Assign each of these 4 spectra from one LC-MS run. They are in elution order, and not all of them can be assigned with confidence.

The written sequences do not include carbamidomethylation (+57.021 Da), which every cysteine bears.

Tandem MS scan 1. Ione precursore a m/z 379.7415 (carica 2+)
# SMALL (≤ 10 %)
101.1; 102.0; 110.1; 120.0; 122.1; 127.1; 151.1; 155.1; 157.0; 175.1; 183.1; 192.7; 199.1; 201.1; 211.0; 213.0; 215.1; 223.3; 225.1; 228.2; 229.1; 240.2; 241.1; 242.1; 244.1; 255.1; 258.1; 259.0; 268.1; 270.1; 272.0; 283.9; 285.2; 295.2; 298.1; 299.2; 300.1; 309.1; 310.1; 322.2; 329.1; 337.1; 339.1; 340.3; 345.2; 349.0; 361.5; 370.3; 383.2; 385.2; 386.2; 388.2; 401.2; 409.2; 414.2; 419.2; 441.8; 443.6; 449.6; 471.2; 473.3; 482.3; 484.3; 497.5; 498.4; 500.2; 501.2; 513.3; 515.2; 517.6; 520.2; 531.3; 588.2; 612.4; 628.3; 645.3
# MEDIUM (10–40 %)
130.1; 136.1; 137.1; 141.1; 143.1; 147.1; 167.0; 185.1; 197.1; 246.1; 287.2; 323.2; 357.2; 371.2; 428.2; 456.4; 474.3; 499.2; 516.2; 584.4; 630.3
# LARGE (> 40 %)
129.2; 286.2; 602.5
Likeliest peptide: EIKGALK (prob. 55%); alternatively IPSSKVK (prob. 15%); alternatively EALGKLK (prob. 10%)
Another sequence also explains some of the peaks.
Fragment ions under the best match:
y1-H2O 129.2
y1 147.1
a2 215.1
b2-H2O 225.1
y4 388.2
b4 428.2
b5-NH3 482.3
b5 499.2
b5 isotope 500.2
y5 516.2

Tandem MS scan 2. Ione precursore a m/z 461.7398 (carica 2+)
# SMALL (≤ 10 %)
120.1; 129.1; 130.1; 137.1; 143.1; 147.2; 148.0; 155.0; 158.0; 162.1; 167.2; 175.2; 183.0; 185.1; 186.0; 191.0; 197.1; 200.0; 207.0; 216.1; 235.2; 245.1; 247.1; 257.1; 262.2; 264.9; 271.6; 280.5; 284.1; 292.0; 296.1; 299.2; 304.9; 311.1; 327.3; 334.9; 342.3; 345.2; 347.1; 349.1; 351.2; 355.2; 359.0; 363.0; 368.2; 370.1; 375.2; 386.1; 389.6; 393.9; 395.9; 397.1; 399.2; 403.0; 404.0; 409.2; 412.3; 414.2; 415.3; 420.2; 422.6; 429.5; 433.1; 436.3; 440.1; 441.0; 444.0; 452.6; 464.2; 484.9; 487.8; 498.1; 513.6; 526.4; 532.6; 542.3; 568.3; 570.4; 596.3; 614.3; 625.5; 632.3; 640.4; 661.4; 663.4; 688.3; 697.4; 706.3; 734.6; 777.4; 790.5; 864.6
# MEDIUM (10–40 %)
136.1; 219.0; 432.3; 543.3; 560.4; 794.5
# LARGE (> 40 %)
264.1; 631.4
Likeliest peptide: KYGNPTSR (prob. 90%)
Modifications: none; Formula: C39H63N13O13; Error: -1.9 ppm; Bond coverage: 5 of 7; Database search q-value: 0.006
Fragment ions:
immonium Y 136.1
y1 175.2
y2-NH3 245.1
y2 262.2
a2 264.1
b2 292.0
b5-NH3 543.3
b5 560.4
y6-NH3 614.3
y6 631.4
y6 isotope 632.3
b6 661.4
y7-NH3 777.4
y7 794.5

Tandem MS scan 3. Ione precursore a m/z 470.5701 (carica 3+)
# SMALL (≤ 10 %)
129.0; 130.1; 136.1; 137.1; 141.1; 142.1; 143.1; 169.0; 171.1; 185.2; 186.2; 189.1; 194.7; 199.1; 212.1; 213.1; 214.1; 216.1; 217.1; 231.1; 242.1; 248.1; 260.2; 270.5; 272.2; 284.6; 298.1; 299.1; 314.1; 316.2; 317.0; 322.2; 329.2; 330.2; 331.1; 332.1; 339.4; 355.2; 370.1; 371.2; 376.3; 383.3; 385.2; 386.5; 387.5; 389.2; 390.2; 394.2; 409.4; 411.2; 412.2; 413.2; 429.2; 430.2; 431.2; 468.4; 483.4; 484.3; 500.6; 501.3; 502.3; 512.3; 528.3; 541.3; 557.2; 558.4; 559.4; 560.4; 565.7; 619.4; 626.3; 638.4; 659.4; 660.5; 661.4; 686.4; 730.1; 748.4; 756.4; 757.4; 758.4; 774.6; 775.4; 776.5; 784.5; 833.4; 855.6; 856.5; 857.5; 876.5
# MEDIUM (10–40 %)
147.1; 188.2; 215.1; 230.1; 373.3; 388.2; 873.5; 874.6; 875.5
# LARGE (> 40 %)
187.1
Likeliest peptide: QMIEEEDKFIK (prob. 90%)
Modifications: none; Formula: C62H100N14O21S; Error: -1.7 ppm; Bond coverage: 2 of 10; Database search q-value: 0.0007
Fragment ions:
y1-H2O 129.0
y1 147.1
b3++ 187.1
y2 or b2 260.2
b3 373.3

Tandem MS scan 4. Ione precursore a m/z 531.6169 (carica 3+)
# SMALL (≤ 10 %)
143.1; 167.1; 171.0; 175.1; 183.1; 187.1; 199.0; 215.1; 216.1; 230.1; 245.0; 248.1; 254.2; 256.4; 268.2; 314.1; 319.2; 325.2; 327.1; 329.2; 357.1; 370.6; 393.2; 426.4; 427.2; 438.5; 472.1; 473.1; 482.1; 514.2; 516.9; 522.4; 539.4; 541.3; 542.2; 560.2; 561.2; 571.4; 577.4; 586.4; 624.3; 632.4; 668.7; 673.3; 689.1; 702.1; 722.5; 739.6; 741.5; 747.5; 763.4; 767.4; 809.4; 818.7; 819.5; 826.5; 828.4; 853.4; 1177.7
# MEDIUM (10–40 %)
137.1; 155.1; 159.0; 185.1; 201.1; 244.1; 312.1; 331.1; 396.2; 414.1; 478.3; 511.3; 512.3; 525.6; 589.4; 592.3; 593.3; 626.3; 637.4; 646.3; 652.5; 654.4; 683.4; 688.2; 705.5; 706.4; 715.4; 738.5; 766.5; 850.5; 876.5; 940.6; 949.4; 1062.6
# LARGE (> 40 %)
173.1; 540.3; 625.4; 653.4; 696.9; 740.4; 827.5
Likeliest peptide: EGSGNPTPLINPLAGR (prob. 80%)
Fragment ions:
a2 159.0
y1 175.1
b2 187.1
y2-NH3 215.1
b4 331.1
b6 542.2
b12++ 589.4
b7-H2O 625.4
b7-H2O isotope 626.3
y7 740.4
y7 isotope 741.5
b12 1177.7

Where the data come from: Sample source (organism): Homo sapiens. Sample details: strain: HEK293 Flp-In T-REx; material: whole cell lysate; medium: SILAC DMEM high glucose with 10% dialyzed FBS; time: 72 h after siRNA transfection; silac mix: TRABD siRNA versus non-targeting siRNA. The proteins underwent trypsin digestion. For these measurements the instrument was Orbitrap Ascend and fragmentation was done by HCD. Fragment tolerance: 0.5 m/z.